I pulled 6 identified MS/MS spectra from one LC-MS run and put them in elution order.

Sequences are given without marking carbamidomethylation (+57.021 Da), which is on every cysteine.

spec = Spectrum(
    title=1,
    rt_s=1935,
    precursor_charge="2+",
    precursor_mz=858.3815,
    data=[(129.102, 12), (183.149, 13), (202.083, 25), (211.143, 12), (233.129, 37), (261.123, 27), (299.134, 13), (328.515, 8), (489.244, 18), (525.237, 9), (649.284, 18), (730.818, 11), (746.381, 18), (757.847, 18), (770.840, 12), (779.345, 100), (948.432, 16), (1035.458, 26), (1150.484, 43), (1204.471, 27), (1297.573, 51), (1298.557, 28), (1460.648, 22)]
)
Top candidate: GTPYFDSSDEKGQER (confident, 99%)
Mods: none
Annotation: 779.35 is y13++, 1297.57 is y11, 1150.48 is y10, 233.13 is int(PY-CO), 261.12 is int(PY), 1035.46 is y9, 1460.65 is y12, 746.38 is y6, 649.28 is y11++, 489.24 is y4, 948.43 is y8, 770.84 is y13-NH3++, 730.82 is y12++

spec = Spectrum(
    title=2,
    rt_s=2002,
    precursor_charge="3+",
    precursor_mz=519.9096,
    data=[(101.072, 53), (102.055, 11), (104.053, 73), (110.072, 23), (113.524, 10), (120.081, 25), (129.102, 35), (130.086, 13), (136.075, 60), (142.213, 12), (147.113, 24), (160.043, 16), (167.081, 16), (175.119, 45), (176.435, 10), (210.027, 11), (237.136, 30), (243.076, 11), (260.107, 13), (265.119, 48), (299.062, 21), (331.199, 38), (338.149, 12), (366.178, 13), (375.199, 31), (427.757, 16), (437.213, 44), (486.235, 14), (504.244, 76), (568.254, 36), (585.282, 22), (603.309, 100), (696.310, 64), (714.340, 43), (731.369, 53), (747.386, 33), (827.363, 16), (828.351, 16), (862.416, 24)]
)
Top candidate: VHEAMQMQVEAER (confident, 99%)
Mods: none
Annotation: 603.31 is y5, 504.24 is y4, 104.05 is immonium M, 696.31 is b6, 101.07 is immonium Q, 731.37 is y6, 175.12 is y1, 437.21 is b4, 714.34 is y6-NH3, 568.25 is b5, 375.20 is y3, 237.14 is b2, 862.42 is y7, 110.07 is immonium H, 827.36 is b7, 486.24 is y4-H2O, 260.11 is int(MQ), 366.18 is b3, 338.15 is int(HEA), 102.06 is immonium E

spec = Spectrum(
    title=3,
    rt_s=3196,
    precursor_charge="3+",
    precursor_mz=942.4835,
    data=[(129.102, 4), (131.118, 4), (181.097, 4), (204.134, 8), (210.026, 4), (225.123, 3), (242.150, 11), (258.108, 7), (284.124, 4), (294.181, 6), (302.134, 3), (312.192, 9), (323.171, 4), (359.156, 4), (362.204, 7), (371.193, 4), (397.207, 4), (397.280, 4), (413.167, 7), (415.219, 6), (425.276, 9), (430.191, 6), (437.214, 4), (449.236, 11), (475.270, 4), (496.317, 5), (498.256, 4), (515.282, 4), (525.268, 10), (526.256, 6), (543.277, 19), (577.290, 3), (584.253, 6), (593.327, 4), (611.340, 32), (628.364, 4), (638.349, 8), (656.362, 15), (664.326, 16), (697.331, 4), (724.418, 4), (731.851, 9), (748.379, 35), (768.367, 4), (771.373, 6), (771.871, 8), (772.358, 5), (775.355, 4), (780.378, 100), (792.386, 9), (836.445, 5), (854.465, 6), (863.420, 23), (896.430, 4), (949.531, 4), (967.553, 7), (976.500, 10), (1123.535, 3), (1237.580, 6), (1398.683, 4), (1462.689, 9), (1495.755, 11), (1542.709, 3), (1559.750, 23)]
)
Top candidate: IQETALPTLLADPPQNM(+15.99)IAQSQSGTGK (confident, 99%)
Mods: oxidation on M17
Annotation: 780.38 is y15++, 748.38 is y15-CH4SO++, 611.34 is int(PTLLAD), 1559.75 is y15, 863.42 is y9, 543.28 is b5, 664.33 is y7, 656.36 is b6, 242.15 is b2, 1495.76 is y15-CH4SO, 449.24 is y5, 976.50 is y10, 525.27 is b5-H2O, 312.19 is int(LPT), 1462.69 is y14, 425.28 is int(LPTL), 731.85 is y14++, 792.39 is y8, 204.13 is y2, 771.87 is y15-NH3++, 638.35 is b6-H2O, 258.11 is int(QE), 362.20 is y4, 967.55 is b9, 771.37 is y15-H2O++, 584.25 is int(PPQNM(+15.99)), 294.18 is int(LPT-H2O), 854.47 is b8, 430.19 is int(QETA), 526.26 is b5-NH3, 415.22 is int(ETAL), 1237.58 is y12, 836.45 is b8-H2O, 323.17 is int(PPQ), 371.19 is b3, 697.33 is int(PPQNM(+15.99)I), 628.36 is a6, 284.12 is int(ADP), 775.36 is y8-NH3, 515.28 is a5, 949.53 is b9-H2O, 437.21 is int(PPQN), 397.21 is int(LADP), 129.10 is y1-H2O, 359.16 is int(QET), 577.29 is y6, 1542.71 is y15-NH3, 1123.54 is y11, 225.12 is y5++, 302.13 is int(ETA)

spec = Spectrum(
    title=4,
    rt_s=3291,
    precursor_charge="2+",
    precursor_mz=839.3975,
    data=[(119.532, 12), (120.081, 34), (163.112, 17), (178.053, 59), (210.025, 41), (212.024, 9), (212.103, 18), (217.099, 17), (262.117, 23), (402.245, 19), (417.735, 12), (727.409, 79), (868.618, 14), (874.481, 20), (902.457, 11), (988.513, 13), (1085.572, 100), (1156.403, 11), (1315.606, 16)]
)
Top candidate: FNTDDPNFPLDNLR (confident, 99%)
Mods: none
Annotation: 1085.57 is y9, 727.41 is y6, 120.08 is immonium F, 262.12 is b2, 874.48 is y7, 402.25 is y3, 212.10 is int(PN), 1315.61 is y11, 988.51 is y8

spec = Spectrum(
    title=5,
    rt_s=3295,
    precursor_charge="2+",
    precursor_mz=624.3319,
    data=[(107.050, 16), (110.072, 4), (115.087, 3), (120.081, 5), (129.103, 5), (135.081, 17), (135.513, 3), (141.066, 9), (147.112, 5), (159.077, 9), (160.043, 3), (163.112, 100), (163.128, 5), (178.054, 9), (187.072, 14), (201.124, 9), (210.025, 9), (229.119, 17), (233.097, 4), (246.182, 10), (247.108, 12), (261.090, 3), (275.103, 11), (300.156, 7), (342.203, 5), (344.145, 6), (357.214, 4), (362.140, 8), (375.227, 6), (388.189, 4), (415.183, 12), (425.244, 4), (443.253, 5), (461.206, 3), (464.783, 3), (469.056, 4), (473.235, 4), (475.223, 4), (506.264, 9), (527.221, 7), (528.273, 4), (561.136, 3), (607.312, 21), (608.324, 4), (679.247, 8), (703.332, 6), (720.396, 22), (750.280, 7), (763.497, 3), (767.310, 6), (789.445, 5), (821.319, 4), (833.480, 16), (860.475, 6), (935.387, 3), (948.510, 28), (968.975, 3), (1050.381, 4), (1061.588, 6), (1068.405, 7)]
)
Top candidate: ADIDLLTMEVK (confident, 99%)
Mods: none
Annotation: 948.51 is y8, 720.40 is y6, 607.31 is y5, 833.48 is y7, 187.07 is b2, 415.18 is b4, 246.18 is y2, 506.26 is y4, 159.08 is a2, 362.14 is int(TME), 300.16 is b3, 375.23 is y3, 1061.59 is y9, 344.15 is int(DID), 147.11 is y1, 443.25 is int(DLLT), 342.20 is int(IDL), 129.10 is y1-H2O, 357.21 is y3-H2O, 528.27 is b5, 475.22 is int(LTME), 461.21 is int(TMEV)

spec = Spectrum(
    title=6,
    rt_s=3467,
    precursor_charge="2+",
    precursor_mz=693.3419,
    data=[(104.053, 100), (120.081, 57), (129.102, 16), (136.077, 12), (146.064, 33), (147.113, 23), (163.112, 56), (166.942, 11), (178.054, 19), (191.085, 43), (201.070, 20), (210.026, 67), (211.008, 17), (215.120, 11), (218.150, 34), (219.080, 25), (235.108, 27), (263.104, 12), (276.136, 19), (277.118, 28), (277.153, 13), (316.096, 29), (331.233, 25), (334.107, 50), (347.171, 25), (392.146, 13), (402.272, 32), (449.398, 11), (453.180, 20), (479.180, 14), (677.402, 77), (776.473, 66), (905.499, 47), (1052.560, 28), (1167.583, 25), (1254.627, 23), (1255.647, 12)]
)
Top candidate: MSDFEVFQALAK (confident, 99%)
Mods: none
Annotation: 104.05 is immonium M, 677.40 is y6, 776.47 is y7, 120.08 is immonium F, 334.11 is b3, 905.50 is y8, 191.09 is a2, 218.15 is y2, 402.27 is y4, 316.10 is b3-H2O, 277.12 is int(FE), 1052.56 is y9, 235.11 is int(DF-CO), 1167.58 is y10, 331.23 is y3, 219.08 is b2, 347.17 is int(FQA), 147.11 is y1, 1254.63 is y11, 201.07 is b2-H2O, 276.14 is int(FQ), 129.10 is y1-H2O, 479.18 is int(SDFE), 392.15 is int(DFE), 263.10 is int(DF)

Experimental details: Digestion protease: trypsin. How were the spectra acquired? On Q Exactive, using HCD.